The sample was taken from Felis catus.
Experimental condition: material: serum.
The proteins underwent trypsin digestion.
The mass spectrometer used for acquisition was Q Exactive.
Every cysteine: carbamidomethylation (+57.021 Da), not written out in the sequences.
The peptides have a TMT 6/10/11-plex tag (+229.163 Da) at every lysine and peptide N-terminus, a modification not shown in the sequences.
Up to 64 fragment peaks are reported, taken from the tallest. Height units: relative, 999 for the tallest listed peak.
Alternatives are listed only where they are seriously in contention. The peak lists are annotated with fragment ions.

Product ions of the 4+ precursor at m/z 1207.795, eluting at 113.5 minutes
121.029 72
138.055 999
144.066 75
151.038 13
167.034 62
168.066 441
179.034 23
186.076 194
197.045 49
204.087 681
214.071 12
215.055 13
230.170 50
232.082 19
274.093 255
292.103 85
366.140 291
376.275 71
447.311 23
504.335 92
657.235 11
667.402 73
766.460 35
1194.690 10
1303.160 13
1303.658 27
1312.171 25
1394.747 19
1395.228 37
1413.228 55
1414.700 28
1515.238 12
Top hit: unknown
Neutral mass: 4827.151 Da